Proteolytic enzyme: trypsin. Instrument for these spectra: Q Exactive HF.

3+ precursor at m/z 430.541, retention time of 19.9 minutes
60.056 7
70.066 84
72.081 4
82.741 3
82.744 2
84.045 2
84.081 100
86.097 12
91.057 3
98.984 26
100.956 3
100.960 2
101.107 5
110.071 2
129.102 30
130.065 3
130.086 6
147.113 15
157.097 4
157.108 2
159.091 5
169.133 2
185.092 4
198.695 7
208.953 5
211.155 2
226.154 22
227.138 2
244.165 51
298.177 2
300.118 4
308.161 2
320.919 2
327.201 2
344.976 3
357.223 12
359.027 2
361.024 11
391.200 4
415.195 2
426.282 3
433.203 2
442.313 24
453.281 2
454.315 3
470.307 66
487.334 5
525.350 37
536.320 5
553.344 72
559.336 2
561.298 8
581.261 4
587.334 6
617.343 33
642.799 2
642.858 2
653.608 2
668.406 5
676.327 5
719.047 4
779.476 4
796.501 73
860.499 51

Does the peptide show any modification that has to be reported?
No modifications to list.

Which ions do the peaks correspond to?
mz,ion
70.066,immonium P
84.045,immonium E-H2O
84.081,immonium K-NH3
101.107,a1
129.102,y1-H2O
130.086,y1-NH3
147.113,y1
157.097,b3++
159.091,immonium W
226.154,b2
561.298,y4
581.261,y9++
676.327,y5

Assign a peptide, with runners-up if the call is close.
KPSDWDEREK - near certain
Apparently also in the isolation window: RVTIM(ox)PK, 2+, precursor 430.75. Ions: y2 244.165, b3 357.223, y3 391.200, b4 470.307, b5 617.343